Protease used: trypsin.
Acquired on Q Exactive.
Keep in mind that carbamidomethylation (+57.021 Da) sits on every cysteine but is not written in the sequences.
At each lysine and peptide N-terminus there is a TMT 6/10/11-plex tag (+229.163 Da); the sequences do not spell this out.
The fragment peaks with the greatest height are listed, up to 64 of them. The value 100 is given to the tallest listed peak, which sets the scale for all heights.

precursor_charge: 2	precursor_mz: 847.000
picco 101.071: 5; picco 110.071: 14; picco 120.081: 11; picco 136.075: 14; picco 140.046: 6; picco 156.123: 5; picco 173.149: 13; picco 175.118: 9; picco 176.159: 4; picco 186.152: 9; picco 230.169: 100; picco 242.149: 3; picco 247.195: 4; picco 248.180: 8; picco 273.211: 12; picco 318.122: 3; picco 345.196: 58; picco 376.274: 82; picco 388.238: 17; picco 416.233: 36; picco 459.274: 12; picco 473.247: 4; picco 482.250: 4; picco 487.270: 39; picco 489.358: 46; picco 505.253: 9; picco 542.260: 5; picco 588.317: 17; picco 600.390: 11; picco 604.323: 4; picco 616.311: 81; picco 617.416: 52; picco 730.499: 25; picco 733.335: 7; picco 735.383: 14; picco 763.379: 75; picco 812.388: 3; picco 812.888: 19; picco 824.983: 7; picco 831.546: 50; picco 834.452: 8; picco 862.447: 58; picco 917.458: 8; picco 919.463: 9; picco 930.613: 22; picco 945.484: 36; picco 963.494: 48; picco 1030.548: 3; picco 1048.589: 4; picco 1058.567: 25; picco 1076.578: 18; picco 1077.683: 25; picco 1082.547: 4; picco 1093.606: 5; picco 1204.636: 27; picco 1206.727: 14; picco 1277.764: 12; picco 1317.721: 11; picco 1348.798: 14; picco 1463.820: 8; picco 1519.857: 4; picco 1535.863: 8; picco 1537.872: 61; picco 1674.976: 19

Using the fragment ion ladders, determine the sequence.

With m/z 847.000 and charge 2+, the precursor has a neutral mass of 1691.985 Da.

From the C-terminus, the y series, with water plus one proton (19.018) as its origin:
y1 376.274: +357.256 = K(+229.16)
y2 489.358: +113.084 = L/I
y3 617.416: +128.058 = Q
y4 730.499: +113.083 = L/I
y5 831.546: +101.047 = T
y6 930.613: +99.067 = V
y7 1077.683: +147.070 = F
y8 1206.727: +129.044 = E
y9 1277.764: +71.037 = A
y10 1348.798: +71.034 = A
From: last y ion; to: whole peptide (MH+); difference: 344.19 = D with the terminal +229.16

b series | from N-terminus | start H+ (1.007):
b1 345.196: +344.189 = D with the terminal +229.16
b2 416.233: +71.037 = A
b3 487.270: +71.037 = A
b4 616.311: +129.041 = E
b5 763.379: +147.068 = F
b6 862.447: +99.068 = V
b7 963.494: +101.047 = T
b8 1076.578: +113.084 = L/I
b9 1204.636: +128.058 = Q
b10 1317.721: +113.085 = L/I
Going from the last b ion to the whole peptide (MH+ minus water): 357.26 = K(+229.16)

Match = DAAEFVTIQLK, mass (calc.) = 1691.986 Da. Caveat: nothing in these steps tells L from I.

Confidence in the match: confident, 99%
Peak annotations: y1 +K 376.274; y2 +L 489.358; y3 +Q 617.416; y4 +I 730.499; y5 +T 831.546; y6 +V 930.613; y7 +F 1077.683; y8 +E 1206.727; y9 +A 1277.764; y10 +A 1348.798; b1 +D 345.196; b2 +A 416.233; b3 +A 487.270; b4 +E 616.311; b5 +F 763.379; b6 +V 862.447; b7 +T 963.494; b8 +I 1076.578; b9 +Q 1204.636; b10 +L 1317.721; y3-17 600.390; b7-18 945.484; b8-18 1058.567; a2 388.238; a3 459.274; a4 588.317; a5 735.383; a6 834.452; a8 1048.589; int. IQ 242.149; imm(Q) 101.071; imm(F) 120.081; cleaved tag 230.169